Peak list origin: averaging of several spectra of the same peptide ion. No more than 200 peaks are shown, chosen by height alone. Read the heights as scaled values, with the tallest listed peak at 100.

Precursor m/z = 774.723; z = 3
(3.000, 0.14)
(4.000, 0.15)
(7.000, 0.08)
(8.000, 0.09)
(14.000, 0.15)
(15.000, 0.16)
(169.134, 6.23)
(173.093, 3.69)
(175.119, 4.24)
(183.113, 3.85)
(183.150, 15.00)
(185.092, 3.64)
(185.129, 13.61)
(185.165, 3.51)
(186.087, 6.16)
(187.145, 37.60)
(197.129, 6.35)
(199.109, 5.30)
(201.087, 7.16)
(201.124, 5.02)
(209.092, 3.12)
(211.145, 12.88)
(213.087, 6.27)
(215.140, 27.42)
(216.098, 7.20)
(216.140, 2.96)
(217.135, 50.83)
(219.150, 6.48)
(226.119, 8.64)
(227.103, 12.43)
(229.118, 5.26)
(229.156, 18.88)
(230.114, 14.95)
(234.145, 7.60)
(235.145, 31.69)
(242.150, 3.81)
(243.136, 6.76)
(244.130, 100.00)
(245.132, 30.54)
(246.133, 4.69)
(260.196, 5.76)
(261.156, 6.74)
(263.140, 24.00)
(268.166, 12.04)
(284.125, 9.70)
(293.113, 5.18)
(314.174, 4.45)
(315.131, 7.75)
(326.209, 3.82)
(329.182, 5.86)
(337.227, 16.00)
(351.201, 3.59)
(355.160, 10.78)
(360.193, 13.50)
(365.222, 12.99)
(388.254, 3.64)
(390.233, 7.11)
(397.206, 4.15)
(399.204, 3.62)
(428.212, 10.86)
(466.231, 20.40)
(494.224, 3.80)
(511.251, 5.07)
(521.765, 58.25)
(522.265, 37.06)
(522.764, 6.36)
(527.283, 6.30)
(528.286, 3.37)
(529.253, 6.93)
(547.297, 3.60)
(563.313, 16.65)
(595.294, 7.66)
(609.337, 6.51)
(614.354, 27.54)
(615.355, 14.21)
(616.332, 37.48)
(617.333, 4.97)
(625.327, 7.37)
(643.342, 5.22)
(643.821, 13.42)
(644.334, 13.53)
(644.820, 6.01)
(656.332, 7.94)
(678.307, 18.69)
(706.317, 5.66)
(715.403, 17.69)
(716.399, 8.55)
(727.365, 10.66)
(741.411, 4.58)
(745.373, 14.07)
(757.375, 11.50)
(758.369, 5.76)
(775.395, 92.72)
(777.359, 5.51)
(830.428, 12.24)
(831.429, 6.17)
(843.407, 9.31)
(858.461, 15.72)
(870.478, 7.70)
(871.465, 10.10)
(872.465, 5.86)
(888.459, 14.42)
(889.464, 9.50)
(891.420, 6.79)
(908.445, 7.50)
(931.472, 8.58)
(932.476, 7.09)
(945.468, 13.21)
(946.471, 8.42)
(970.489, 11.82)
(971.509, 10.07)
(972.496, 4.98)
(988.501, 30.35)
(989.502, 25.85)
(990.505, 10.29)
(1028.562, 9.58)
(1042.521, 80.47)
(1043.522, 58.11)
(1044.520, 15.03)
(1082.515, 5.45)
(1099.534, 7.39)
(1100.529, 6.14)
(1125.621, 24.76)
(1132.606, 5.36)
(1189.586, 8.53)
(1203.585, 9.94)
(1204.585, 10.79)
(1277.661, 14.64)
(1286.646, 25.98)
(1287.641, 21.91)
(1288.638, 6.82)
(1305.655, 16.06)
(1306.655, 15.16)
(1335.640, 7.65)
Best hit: TLNAEIVFVMSQ[Deamidated]GTDTPEQLK (95%)
Calculated mass: 2321.1461 Da
Explained intensity: 25%
Taxon: Escherichia coli
Stretches of unproven order: T1-L2, A4-E5, I6-V7, S11-Q12, P17-E18, L20-K21
Fragment assignments:
187.145: a2
197.129: b2-H2O
215.140: b2
216.140: b2 M+1
260.196: y2
314.174: AEI internal
315.131: NAE internal
329.182: b3
355.160: PEQ internal
388.254: y3
428.212: LNAE internal
466.231: y8(2+)
511.251: b5-H2O
529.253: b5
614.354: y5
615.355: y5 M+1
625.327: b6-NH3
715.403: y6
716.399: y6 M+1
741.411: b7
830.428: y7
831.429: y7 M+1
870.478: b8-H2O
871.465: b8-NH3
872.465: b8-NH3 M+1
888.459: b8
889.464: b8 M+1
931.472: y8
932.476: y8 M+1
970.489: b9-NH3
971.509: b9-NH3 M+1
972.496: b9-NH3 M+2
988.501: y9
989.502: y9 M+1
990.505: y9 M+2
1099.534: y10-H2O
1100.529: y10-H2O M+1
1204.585: y11
1335.640: y12

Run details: Taxonomy: Escherichia coli. MS2 fragmentation method: HCD.